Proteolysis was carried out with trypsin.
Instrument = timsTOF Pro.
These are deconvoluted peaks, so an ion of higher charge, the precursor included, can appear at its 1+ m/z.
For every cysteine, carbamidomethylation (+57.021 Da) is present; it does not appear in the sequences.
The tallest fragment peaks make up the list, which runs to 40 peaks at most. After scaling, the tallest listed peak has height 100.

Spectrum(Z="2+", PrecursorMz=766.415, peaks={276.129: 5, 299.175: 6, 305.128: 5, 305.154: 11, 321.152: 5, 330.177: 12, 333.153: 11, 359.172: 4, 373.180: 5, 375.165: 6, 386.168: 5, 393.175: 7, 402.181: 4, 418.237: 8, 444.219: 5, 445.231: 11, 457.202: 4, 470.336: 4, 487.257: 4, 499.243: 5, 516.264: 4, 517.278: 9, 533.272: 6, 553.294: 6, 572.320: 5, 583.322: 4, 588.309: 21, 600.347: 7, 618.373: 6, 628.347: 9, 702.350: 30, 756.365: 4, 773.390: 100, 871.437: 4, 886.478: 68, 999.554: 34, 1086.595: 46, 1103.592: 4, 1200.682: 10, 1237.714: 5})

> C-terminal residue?
Arginine, written R.

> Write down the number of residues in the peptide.
Number of residues: 16.

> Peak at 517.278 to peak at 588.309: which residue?
A residue mass of 71.037, that of alanine (A), matches the observed gap of 71.031.

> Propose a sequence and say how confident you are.
1. GGFALSLLANAEAAAR: 0.99

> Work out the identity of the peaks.
b4: 333.153
int ANAE: 386.168
y5: 517.278
b6: 533.272
y6: 588.309
y12^2+: 600.347
b7-H2O: 628.347
y7: 702.350
y8-NH3: 756.365
y8: 773.390
y9: 886.478
y10: 999.554
y11: 1086.595

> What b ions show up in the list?
b4 and b6.

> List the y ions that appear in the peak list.
y5, y6, y7, y8, y9, y10, y11 and y12.

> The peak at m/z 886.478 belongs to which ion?
Peak at m/z 886.478, assigned y9: the last 9 residues (LANAEAAAR), charge 1+.

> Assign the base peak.
The peak at m/z 773.390 is the ion y8, which here means the last 8 residues (ANAEAAAR), charge 1+.